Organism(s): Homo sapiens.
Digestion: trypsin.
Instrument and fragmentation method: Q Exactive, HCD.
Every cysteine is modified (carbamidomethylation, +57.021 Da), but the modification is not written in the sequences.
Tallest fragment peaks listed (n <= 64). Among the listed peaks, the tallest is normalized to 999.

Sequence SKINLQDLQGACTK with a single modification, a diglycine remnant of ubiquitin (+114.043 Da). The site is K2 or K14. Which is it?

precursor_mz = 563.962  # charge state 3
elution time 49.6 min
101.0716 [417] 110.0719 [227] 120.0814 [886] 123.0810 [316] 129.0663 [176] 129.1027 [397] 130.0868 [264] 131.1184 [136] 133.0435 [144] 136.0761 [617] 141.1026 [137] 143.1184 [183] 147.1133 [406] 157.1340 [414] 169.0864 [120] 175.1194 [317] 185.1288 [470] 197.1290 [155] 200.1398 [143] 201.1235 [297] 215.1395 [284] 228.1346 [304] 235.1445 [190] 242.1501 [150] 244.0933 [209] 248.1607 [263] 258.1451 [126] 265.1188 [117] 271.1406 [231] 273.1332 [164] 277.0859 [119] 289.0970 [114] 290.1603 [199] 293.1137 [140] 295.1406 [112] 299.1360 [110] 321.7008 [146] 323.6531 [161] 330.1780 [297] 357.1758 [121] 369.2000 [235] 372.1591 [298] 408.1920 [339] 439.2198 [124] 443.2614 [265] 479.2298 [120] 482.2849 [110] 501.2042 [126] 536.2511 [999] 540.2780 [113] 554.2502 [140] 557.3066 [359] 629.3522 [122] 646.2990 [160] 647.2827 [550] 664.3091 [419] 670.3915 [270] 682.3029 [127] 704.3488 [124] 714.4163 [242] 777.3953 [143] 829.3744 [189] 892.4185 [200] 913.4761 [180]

Modified at K2: SK(gg)INLQDLQGACTK. When tested against y1 at 147.1133, y5 at 536.2511 and y6 at 664.3091, the placement at K2 holds and the placement at K14 does not.

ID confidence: 90%
Assignments: imm(Q) = 101.07; y1-H2O = 129.10; y1-NH3 = 130.09; imm(C(cam)) = 133.04; y1 = 147.11; y2 = 248.16; GAC internal = 289.10; y6-H2O^2+ = 323.65; b2 = 330.18; LQD internal = 357.18; y3 = 408.19; b3 = 443.26; y4 = 479.23; y5 = 536.25; b4-NH3 = 540.28; b4 = 557.31; y6-H2O = 646.30; y6-NH3 = 647.28; y6 = 664.31; b5 = 670.39; y7 = 777.40; y8 = 892.42; b7 = 913.48